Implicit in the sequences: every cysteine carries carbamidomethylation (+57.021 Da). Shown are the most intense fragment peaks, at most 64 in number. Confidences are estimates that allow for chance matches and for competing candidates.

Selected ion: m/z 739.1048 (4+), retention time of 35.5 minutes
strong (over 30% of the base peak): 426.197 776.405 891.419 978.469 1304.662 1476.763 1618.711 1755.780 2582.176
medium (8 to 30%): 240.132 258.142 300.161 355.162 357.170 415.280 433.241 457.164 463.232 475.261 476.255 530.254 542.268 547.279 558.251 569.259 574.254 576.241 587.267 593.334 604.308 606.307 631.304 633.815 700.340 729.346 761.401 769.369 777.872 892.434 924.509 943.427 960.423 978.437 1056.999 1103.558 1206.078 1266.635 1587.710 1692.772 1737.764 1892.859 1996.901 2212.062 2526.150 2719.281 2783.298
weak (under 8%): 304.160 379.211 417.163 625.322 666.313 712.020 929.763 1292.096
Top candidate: AVSLGDAETLIQHPASM[Oxidation]THSPYTPEER [secure]
Molecular formula: C126H197N35O45S
Precursor error: -0.8 ppm
Cleavages seen: 14 of 26
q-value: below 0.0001
Measured neutral mass: 2952.390 Da
Order taken from the database: A1-V2, A7-L10, I11-Q12, P14-T18, P21-Y22, P24-E25, E26-R27
Peaks accounted for: 240.132 b3-H2O, 258.142 b3, 304.160 y2, 379.211 internal IQH, 417.163 internal DAET, 530.254 y4, 558.251 y9 2+, 631.304 y5, 666.313 y17 3+, 891.419 y7, 978.437 y8, 1206.078 y21 2+, 1292.096 y23 2+, 1618.711 y14, 1737.764 y15-H2O, 1755.780 y15, 1996.901 y17, 2526.150 y22, 2719.281 y25-CH4SO, 2783.298 y25
Looks chimeric with: LVYGGGGVGLMGATAR, 2+, precursor 739.89. Ions: 433.241 b4, 475.261 y5, 604.308 b7, 776.405 y8, 1103.558 y13, 1304.662 b15

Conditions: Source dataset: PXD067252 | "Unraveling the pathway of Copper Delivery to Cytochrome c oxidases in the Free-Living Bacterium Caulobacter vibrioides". Taxonomy: Caulobacter vibrioides NA1000. Experimental condition: strain: NA1000; material: whole cells. The digest was prepared with trypsin. These spectra were measured on timsTOF Pro.